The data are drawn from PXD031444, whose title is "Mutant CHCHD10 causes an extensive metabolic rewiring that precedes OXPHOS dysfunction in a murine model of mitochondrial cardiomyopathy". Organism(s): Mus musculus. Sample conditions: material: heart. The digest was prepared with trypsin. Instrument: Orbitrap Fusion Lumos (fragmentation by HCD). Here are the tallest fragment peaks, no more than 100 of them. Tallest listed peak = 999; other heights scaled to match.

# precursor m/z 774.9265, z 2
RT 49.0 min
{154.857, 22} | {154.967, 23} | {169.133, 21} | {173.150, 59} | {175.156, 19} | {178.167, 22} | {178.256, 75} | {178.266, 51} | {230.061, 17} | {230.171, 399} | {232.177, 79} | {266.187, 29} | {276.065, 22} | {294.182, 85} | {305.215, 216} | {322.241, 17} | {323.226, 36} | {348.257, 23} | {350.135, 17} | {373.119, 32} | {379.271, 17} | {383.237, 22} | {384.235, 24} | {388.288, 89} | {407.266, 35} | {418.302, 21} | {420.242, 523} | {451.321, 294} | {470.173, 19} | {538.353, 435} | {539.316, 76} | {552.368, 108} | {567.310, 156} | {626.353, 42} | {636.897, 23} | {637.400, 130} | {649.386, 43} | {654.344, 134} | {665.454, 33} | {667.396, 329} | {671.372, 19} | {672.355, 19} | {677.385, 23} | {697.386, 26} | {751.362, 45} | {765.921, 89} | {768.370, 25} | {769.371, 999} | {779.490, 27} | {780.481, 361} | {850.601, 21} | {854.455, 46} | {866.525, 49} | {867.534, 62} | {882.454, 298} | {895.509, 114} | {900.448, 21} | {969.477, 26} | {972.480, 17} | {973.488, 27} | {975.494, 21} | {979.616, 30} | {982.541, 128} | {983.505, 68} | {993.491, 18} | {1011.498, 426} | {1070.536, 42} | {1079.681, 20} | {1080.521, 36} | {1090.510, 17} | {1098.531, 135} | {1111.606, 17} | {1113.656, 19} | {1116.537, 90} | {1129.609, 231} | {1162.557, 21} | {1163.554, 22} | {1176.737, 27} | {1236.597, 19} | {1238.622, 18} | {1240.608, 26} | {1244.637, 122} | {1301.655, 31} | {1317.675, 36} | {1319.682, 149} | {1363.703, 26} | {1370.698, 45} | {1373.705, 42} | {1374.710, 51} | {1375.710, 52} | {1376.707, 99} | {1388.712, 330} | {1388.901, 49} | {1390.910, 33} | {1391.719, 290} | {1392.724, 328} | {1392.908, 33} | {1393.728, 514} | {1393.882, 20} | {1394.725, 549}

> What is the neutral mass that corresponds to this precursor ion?
The neutral mass is 1547.838 Da, from (m/z − 1.00728) × 2.

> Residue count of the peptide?
A total of 8 residues.

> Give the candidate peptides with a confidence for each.
1. [TMTpro]-DFSDIESK[TMTpro] 0.99

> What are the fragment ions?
{"451.321": "y1", "538.353": "y2", "667.396": "y3", "780.481": "y4", "895.509": "y5", "982.541": "y6", "1129.609": "y7", "420.242": "b1", "567.310": "b2", "654.344": "b3", "769.371": "b4", "882.454": "b5", "1011.498": "b6", "1098.531": "b7", "649.386": "y3-H2O", "1111.606": "y7-H2O", "751.362": "b4-H2O", "993.491": "b6-H2O", "1080.521": "b7-H2O", "539.316": "a2", "626.353": "a3", "854.455": "a5", "983.505": "a6", "1070.536": "a7", "765.921": "parent-H2O++", "350.135": "int FSD", "305.215": "cleaved tag"}

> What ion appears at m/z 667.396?
Ion: y3. m/z: 667.396. Corresponds to the last 3 residues (ESK), charge 1+.

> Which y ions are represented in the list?
y1, y2, y3, y4, y5, y6 and y7.

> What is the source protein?
Lipoprotein lipase (Lpl, P11152), residues 33 to 40.